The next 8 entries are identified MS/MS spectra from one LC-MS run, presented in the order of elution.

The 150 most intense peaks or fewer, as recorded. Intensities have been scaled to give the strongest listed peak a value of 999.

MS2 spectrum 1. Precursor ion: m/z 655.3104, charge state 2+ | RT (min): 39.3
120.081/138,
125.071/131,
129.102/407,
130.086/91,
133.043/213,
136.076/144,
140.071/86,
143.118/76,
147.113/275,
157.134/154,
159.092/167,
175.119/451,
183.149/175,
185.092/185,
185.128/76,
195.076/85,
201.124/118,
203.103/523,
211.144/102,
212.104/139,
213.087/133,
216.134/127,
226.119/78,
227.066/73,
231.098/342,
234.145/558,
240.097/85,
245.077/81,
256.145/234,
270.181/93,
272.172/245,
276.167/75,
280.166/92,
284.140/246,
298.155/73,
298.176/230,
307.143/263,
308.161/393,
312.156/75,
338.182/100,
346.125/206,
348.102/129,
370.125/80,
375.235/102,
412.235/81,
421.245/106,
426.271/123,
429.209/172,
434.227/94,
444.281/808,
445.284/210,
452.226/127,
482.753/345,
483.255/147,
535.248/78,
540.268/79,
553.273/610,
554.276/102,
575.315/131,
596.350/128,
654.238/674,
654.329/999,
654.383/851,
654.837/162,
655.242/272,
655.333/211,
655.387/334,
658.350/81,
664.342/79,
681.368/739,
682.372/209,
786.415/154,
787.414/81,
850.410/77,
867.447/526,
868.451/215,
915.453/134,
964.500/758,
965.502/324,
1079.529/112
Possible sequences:
#1 TEDPWKTNYR, probability 99%
Assignments: 136.076 = imm Y, 159.092 = imm W, 175.119 = y1, 203.103 = a2, 213.087 = b2-H2O, 227.066 = int ED-H2O, 231.098 = b2, 245.077 = int ED, 256.145 = int PW-CO, 284.140 = int PW, 338.182 = y2, 346.125 = b3, 412.235 = int PWK, 434.227 = y6++, 452.226 = y3, 482.753 = y7++, 483.255 = y7++ isotope, 540.268 = y8++, 553.273 = y4, 554.276 = y4 isotope, 664.342 = y5-NH3, 681.368 = y5, 682.372 = y5 isotope, 867.447 = y6, 868.451 = y6 isotope, 964.500 = y7, 965.502 = y7 isotope, 1079.529 = y8

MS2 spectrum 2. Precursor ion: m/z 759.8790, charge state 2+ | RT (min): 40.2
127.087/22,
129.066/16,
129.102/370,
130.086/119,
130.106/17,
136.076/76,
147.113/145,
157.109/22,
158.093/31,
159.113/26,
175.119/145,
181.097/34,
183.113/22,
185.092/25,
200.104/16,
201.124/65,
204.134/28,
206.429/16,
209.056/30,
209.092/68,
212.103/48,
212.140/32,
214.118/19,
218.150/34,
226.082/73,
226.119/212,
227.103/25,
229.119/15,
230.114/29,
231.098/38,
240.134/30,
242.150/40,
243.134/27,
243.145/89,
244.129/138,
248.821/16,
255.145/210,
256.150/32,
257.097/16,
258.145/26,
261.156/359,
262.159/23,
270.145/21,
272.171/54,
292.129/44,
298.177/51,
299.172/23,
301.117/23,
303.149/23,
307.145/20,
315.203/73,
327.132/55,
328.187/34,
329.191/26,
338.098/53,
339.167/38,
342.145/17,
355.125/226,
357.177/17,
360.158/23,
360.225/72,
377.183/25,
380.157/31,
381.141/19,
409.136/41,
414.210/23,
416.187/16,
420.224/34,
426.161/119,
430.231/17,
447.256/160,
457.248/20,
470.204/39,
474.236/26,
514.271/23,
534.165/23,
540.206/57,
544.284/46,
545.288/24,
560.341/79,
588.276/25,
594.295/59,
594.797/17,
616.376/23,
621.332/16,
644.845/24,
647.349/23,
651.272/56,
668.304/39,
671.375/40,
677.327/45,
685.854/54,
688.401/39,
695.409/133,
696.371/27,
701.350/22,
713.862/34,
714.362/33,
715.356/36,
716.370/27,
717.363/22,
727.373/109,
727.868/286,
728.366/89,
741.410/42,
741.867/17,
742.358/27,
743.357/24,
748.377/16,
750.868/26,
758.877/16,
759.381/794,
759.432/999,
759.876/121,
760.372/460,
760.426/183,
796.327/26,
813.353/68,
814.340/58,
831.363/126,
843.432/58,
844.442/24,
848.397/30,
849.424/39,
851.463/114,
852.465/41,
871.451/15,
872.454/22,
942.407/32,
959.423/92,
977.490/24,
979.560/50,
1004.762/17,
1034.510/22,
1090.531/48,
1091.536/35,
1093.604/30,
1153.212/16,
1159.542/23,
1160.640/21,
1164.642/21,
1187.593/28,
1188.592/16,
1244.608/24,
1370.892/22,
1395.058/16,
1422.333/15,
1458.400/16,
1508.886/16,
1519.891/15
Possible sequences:
#1 (-17.03)-QNEANKYQISVNK, probability 99%
Assignments: 129.102 = y1-H2O, 130.086 = y1-NH3, 130.106 = y1-H2O isotope, 136.076 = imm Y, 147.113 = y1, 183.113 = int IS-H2O, 201.124 = int IS, 209.056 = b2-NH3, 214.118 = int VN, 226.082 = b2, 242.150 = int QI, 243.145 = y2-H2O, 244.129 = y2-NH3, 261.156 = y2, 262.159 = y2 isotope, 292.129 = int YQ, 327.132 = a3, 338.098 = b3-NH3, 355.125 = b3, 360.225 = y3, 409.136 = b4-NH3, 416.187 = b7++, 420.224 = int KYQ, 426.161 = b4, 430.231 = y4-NH3, 447.256 = y4, 540.206 = b5, 560.341 = y5, 647.349 = y11++, 651.272 = b6-NH3, 668.304 = b6, 671.375 = y6-NH3, 688.401 = y6, 813.353 = b7-H2O, 814.340 = b7-NH3, 831.363 = b7, 851.463 = y7, 852.465 = y7 isotope, 942.407 = b8-NH3, 959.423 = b8, 979.560 = y8, 1093.604 = y9, 1159.542 = b10, 1164.642 = y10

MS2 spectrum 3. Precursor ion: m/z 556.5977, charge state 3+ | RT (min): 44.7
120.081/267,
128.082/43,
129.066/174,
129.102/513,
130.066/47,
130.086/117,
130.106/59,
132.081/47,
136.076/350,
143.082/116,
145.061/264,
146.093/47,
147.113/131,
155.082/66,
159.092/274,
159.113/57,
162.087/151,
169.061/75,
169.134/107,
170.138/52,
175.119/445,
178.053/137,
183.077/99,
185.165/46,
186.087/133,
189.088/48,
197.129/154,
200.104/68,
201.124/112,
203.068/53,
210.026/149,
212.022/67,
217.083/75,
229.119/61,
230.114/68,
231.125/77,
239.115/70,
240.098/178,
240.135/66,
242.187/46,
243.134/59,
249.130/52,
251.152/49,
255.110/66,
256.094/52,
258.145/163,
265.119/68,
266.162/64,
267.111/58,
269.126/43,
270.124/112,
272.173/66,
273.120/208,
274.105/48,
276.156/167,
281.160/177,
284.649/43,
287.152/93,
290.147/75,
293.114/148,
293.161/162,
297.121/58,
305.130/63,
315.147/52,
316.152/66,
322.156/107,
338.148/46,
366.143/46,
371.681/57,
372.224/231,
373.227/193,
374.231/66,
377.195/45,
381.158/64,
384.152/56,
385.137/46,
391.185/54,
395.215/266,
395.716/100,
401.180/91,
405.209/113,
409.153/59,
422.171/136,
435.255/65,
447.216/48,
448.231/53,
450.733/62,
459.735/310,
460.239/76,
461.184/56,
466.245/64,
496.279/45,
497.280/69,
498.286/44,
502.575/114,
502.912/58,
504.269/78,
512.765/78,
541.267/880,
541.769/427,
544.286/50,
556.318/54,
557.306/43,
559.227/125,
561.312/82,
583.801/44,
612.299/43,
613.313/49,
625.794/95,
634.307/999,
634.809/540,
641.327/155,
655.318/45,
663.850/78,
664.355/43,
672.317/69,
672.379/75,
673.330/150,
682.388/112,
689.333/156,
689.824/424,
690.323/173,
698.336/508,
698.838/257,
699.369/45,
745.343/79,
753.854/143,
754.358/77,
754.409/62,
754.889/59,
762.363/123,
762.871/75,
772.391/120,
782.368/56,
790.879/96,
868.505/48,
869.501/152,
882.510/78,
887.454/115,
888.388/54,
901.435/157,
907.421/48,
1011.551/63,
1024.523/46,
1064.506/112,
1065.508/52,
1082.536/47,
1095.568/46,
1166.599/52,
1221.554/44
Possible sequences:
#1 SGQQWYEVERTER, probability 99%
Assignments: 136.076 = imm Y, 145.061 = b2, 159.092 = imm W, 175.119 = y1, 186.087 = int GQ, 201.124 = int EV-CO, 229.119 = int EV, 255.110 = b3-H2O, 256.094 = b3-NH3, 265.119 = int YE-CO, 273.120 = b3, 281.160 = y4++, 287.152 = int QW-CO, 293.114 = int YE, 315.147 = int QW, 384.152 = b4-NH3, 395.215 = y6++, 395.716 = y6++ isotope, 401.180 = b4, 405.209 = y3, 450.733 = y7-H2O++, 459.735 = y7++, 460.239 = y7++ isotope, 541.267 = y8++, 541.769 = y8++ isotope, 544.286 = y4-NH3, 561.312 = y4, 625.794 = y9-NH3++, 634.307 = y9++, 634.809 = y9++ isotope, 673.330 = y5-NH3, 689.333 = y10-H2O++, 689.824 = y10-NH3++, 690.323 = y10-NH3++ isotope, 698.336 = y10++, 698.838 = y10++ isotope, 753.854 = y11-NH3++, 754.358 = y11-NH3++ isotope, 762.363 = y11++, 762.871 = y11++ isotope, 772.391 = y6-NH3, 782.368 = y12-NH3++, 790.879 = y12++, 901.435 = y7-NH3, 1064.506 = y8-NH3, 1065.508 = y8-NH3 isotope

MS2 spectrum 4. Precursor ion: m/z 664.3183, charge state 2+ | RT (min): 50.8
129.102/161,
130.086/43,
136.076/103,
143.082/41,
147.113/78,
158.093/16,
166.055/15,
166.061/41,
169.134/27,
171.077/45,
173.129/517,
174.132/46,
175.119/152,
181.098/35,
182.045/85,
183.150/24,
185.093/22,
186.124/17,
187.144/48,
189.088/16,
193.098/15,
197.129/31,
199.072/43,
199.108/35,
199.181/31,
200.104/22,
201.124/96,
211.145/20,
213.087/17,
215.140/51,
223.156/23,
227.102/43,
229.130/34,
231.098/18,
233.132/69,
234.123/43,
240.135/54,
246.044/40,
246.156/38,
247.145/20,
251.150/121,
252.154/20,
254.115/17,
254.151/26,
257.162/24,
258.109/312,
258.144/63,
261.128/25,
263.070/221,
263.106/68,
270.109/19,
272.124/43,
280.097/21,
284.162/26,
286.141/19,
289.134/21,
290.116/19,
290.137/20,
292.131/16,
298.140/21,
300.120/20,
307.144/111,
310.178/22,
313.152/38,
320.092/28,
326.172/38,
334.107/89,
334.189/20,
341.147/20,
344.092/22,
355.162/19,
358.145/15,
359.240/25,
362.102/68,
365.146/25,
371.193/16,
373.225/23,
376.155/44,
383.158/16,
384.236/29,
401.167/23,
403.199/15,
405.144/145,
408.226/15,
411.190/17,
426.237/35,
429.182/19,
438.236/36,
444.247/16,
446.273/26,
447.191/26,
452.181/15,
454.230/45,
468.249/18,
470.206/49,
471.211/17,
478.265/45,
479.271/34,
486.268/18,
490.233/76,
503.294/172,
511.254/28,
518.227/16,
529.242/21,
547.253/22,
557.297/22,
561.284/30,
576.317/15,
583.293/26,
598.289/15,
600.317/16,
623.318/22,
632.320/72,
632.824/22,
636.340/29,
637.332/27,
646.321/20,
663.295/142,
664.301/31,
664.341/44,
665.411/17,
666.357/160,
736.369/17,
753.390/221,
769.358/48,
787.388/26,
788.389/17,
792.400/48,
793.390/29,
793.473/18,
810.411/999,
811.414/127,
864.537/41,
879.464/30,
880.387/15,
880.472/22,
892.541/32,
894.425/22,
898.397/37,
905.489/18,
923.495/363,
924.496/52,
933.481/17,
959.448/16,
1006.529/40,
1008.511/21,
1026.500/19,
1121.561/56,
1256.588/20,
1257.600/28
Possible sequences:
#1 AADM(+15.99)LGSYGSLAR, probability 99%
Assignments: 136.076 = imm Y, 143.082 = b2, 158.093 = y1-NH3, 173.129 = int SL-CO, 174.132 = int SL-CO isotope, 175.119 = y1, 201.124 = int SL, 229.130 = y2-NH3, 233.132 = int M(+15.99)L-CO, 240.135 = int LGS-H2O, 246.156 = y2, 258.109 = b3, 258.144 = int LGS, 261.128 = int M(+15.99)L, 263.070 = int DM(+15.99), 334.107 = int ADM(+15.99), 341.147 = b4-CH4SO, 359.240 = y3, 365.146 = int GSYG, 376.155 = int DM(+15.99)L, 405.144 = b4, 446.273 = y4, 447.191 = int ADM(+15.99)L, 454.230 = b5-CH4SO, 486.268 = y5-NH3, 490.233 = a5, 503.294 = y5, 511.254 = b6-CH4SO, 518.227 = b5, 632.320 = prec-CH4SO++, 632.824 = prec-CH4SO++ isotope, 666.357 = y6, 736.369 = y7-NH3, 753.390 = y7, 792.400 = y8-H2O, 793.390 = y8-NH3, 810.411 = y8, 811.414 = y8 isotope, 905.489 = y9-H2O, 923.495 = y9, 924.496 = y9 isotope, 1006.529 = y10-CH4SO, 1121.561 = y11-CH4SO, 1256.588 = y12, 1257.600 = y12 isotope

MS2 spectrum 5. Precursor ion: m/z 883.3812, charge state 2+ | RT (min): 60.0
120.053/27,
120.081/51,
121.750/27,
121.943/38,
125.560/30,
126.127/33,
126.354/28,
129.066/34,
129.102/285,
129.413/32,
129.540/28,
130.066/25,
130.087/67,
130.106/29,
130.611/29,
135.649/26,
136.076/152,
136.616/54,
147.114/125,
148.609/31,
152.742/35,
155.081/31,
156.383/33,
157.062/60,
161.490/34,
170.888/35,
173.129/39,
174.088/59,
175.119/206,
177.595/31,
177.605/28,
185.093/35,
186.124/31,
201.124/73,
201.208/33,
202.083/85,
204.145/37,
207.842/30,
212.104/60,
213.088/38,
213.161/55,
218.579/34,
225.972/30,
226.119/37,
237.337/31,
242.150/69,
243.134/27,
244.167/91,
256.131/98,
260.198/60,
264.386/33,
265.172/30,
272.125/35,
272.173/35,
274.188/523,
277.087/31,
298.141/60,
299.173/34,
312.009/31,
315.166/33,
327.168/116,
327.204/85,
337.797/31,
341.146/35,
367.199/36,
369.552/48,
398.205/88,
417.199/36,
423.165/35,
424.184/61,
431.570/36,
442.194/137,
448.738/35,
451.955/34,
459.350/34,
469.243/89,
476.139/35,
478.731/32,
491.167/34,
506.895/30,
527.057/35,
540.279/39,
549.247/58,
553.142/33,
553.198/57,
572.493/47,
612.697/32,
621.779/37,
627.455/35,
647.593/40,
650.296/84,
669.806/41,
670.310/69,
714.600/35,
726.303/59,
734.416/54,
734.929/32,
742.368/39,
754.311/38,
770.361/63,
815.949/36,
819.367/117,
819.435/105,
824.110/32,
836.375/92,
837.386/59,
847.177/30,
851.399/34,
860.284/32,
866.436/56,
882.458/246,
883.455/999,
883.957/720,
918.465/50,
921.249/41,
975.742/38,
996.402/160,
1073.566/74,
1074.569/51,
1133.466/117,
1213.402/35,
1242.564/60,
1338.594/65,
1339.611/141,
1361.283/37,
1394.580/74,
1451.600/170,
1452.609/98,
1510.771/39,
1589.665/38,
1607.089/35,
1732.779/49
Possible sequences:
#1 NSLGGGFHC(+57.02)WTC(+57.02)DVR, probability 99%
Assignments: 120.081 = imm F, 174.088 = a2, 175.119 = y1, 202.083 = b2, 274.188 = y2, 298.141 = b3-NH3, 315.166 = b3, 549.247 = y4, 650.296 = y5, 726.303 = y12++, 742.368 = a8, 770.361 = b8, 836.375 = y6, 996.402 = y7, 1133.466 = y8, 1394.580 = y11, 1451.600 = y12, 1452.609 = y12 isotope

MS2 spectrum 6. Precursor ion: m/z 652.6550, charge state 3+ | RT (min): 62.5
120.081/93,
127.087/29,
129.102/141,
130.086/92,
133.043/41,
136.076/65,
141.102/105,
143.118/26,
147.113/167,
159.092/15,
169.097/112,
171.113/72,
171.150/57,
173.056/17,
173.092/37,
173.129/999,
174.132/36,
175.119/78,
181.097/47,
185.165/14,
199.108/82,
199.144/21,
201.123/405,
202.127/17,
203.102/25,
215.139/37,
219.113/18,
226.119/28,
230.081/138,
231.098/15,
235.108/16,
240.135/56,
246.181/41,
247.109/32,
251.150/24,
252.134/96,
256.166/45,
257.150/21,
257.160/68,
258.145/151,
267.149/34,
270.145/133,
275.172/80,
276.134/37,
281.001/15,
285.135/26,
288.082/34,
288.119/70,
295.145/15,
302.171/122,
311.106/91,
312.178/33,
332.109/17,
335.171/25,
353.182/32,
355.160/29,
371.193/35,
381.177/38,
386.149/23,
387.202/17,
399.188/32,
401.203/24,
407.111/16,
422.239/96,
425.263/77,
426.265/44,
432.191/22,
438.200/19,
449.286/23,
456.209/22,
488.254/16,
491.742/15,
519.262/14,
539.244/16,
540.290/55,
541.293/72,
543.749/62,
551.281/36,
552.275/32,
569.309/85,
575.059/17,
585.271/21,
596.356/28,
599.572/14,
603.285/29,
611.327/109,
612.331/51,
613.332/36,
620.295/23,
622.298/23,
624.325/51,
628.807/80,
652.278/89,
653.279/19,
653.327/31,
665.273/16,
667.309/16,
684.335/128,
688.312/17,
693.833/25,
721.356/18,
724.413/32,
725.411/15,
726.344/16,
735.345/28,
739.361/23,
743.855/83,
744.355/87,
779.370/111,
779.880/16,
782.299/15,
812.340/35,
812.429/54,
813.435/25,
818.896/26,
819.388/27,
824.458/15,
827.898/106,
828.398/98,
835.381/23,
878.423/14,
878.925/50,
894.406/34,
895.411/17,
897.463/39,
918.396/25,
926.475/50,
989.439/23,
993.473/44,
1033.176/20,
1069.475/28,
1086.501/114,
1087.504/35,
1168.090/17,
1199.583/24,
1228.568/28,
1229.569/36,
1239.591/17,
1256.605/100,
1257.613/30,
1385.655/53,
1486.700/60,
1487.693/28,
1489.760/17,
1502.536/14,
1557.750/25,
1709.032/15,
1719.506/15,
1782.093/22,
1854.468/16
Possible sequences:
#1 SLTPATEGLC(+57.02)NKDFFQK, probability 99%
Assignments: 120.081 = imm F, 129.102 = y1-H2O, 130.086 = y1-NH3, 133.043 = imm C(cam), 141.102 = int PA-CO, 143.118 = int GL-CO, 147.113 = y1, 169.097 = int PA, 171.113 = int GL, 173.092 = int AT, 173.129 = a2, 174.132 = a2 isotope, 181.097 = int TP-H2O, 199.108 = int TP, 201.123 = b2, 202.127 = b2 isotope, 203.102 = int TE-CO, 215.139 = int LT, 231.098 = int TE, 252.134 = int TPA-H2O, 257.160 = y2-H2O, 258.145 = y2-NH3, 267.149 = int FF-CO, 270.145 = int TPA, 275.172 = y2, 276.134 = int FQ, 288.119 = int TEG, 295.145 = int FF, 302.171 = b3, 371.193 = int TPAT, 399.188 = int PATE, 401.203 = int TEGL, 422.239 = y3, 456.209 = int PATEG, 569.309 = y4, 620.295 = y10-NH3++, 628.807 = y10++, 667.309 = y5-NH3, 684.335 = y5, 735.345 = y12-NH3++, 739.361 = b8-H2O, 743.855 = y12++, 744.355 = y12++ isotope, 779.370 = y13++, 812.429 = y6, 813.435 = y6 isotope, 818.896 = y14-H2O++, 819.388 = y14-NH3++, 827.898 = y14++, 828.398 = y14++ isotope, 878.423 = y15++, 926.475 = y7, 1069.475 = y8-NH3, 1086.501 = y8, 1087.504 = y8 isotope, 1199.583 = y9, 1239.591 = y10-NH3, 1256.605 = y10, 1257.613 = y10 isotope, 1385.655 = y11, 1486.700 = y12, 1487.693 = y12 isotope, 1557.750 = y13

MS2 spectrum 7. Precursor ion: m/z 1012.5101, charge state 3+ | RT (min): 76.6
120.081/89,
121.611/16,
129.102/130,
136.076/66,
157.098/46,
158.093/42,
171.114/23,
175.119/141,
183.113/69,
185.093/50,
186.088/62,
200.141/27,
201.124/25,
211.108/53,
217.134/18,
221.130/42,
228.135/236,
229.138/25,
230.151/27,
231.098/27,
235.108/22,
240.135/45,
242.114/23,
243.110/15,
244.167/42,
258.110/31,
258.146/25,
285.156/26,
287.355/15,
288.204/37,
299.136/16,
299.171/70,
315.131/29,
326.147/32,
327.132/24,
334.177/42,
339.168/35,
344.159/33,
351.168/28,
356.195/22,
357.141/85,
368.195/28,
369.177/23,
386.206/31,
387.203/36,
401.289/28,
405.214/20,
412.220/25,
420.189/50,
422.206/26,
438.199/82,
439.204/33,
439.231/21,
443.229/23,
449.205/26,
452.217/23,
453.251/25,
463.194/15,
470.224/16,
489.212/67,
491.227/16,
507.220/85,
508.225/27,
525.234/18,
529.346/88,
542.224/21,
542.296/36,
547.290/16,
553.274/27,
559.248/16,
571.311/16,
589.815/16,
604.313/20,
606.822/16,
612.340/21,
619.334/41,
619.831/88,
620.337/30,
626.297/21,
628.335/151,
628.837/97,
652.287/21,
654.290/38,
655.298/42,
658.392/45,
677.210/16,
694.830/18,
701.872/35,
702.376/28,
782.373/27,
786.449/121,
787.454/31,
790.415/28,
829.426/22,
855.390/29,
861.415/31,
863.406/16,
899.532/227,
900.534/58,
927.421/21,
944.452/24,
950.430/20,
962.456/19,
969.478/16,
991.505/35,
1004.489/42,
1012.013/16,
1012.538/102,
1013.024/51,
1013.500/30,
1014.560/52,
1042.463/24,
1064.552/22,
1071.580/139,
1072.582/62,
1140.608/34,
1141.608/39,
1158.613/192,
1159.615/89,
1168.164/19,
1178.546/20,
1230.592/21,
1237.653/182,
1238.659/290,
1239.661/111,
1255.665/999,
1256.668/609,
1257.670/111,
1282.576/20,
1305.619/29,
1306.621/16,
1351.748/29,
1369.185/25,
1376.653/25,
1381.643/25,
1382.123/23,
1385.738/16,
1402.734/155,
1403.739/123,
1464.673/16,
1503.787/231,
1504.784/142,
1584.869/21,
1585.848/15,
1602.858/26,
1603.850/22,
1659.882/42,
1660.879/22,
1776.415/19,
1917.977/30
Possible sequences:
#1 LNAGTNTDGFKEQGVTFPSGDIQEQLIR, probability 99%
Assignments: 120.081 = imm F, 129.102 = int GV-CO, 157.098 = int GV, 158.093 = y1-NH3, 175.119 = y1, 183.113 = int VT-H2O, 185.093 = int PS, 186.088 = int NA, 200.141 = a2, 201.124 = int VT, 211.108 = b2-NH3, 228.135 = b2, 229.138 = b2 isotope, 230.151 = int KE-CO, 240.135 = int KE-H2O, 242.114 = int PSG, 243.110 = int NAG, 258.110 = int EQ, 258.146 = int KE, 285.156 = int QGV, 288.204 = y2, 299.171 = b3, 315.131 = int EQG, 339.168 = b4-NH3, 344.159 = int NAGT, 356.195 = b4, 357.141 = int PSGD, 368.195 = int KEQ-H2O, 386.206 = int KEQ, 387.203 = int FKE-H2O, 401.289 = y3, 405.214 = int FKE, 439.231 = b5-H2O, 443.229 = int KEQG, 470.224 = int PSGDI, 529.346 = y4, 553.274 = b6-H2O, 619.334 = y11-H2O++, 619.831 = y11-NH3++, 620.337 = y11-NH3++ isotope, 628.335 = y11++, 628.837 = y11++ isotope, 655.298 = b7-NH3, 658.392 = y5, 701.872 = y12++, 702.376 = y12++ isotope, 786.449 = y6, 787.454 = y6 isotope, 899.532 = y7, 900.534 = y7 isotope, 1014.560 = y8, 1071.580 = y9, 1072.582 = y9 isotope, 1140.608 = y10-H2O, 1141.608 = y10-H2O isotope, 1158.613 = y10, 1159.615 = y10 isotope, 1230.592 = b12-H2O, 1237.653 = y11-H2O, 1255.665 = y11, 1256.668 = y11 isotope, 1257.670 = y11 2nd isotope, 1369.185 = y25++, 1376.653 = b13, 1402.734 = y12, 1403.739 = y12 isotope, 1503.787 = y13, 1504.784 = y13 isotope, 1602.858 = y14, 1603.850 = y14 isotope, 1659.882 = y15, 1660.879 = y15 isotope

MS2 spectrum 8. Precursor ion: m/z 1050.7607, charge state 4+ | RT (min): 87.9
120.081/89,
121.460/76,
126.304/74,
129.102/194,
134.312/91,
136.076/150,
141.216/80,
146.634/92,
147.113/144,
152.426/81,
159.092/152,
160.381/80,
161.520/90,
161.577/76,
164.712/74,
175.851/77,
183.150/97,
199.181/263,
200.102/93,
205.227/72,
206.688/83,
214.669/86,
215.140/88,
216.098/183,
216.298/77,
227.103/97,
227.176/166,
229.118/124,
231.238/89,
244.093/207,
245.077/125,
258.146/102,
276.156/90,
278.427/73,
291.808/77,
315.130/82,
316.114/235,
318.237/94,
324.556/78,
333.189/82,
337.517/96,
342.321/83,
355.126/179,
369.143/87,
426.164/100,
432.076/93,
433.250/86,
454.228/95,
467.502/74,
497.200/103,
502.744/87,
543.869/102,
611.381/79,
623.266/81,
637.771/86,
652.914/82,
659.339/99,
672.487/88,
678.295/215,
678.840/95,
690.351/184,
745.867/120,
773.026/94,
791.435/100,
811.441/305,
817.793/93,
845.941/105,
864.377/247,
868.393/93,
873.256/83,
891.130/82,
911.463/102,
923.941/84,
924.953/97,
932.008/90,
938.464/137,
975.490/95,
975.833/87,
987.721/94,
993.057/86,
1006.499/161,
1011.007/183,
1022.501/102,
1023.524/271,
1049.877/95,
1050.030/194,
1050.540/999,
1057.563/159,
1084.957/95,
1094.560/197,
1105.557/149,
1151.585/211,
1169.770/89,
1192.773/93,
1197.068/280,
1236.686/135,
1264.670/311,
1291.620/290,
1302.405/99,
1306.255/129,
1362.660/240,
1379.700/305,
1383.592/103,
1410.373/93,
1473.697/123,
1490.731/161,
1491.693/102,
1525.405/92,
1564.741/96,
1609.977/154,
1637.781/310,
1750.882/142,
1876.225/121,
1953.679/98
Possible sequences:
#1 LLQANRDPDAGIDEAQVEQDAQALFQAGELKWGTDEEK via the M+1 peak, probability 90%
Assignments: 120.081 = imm F, 129.102 = y1-H2O, 147.113 = y1, 159.092 = imm W, 199.181 = a2, 200.102 = int QA, 216.098 = int QD-CO, 227.176 = b2, 229.118 = int ID, 244.093 = int QD, 245.077 = int DE, 258.146 = y2-H2O, 276.156 = y2, 315.130 = int QDA, 316.114 = int DEA, 454.228 = int PDAGI, 678.295 = y6, 690.351 = b13++, 745.867 = y13++, 811.441 = b7, 864.377 = y7, 911.463 = y16++, 975.490 = y17++, 1006.499 = b9-NH3, 1011.007 = y18++, 1023.524 = b9, 1094.560 = b10, 1105.557 = y9, 1151.585 = b11, 1197.068 = y21++, 1264.670 = b12, 1291.620 = y11, 1362.660 = y12, 1379.700 = b13, 1473.697 = y13-NH3, 1490.731 = y13, 1637.781 = y14, 1750.882 = y15

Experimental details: The sample is from Homo sapiens. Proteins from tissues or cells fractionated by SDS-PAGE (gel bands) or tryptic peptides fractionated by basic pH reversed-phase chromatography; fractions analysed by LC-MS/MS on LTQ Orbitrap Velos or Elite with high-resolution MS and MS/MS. Sample conditions: clinical group: histologically normal; time: fetal; material: liver; extract: basic reversed-phase peptide fractionation; method: basic reversed-phase fractionation, LTQ Orbitrap Elite; fraction: 11. Fragmentation technique: HCD.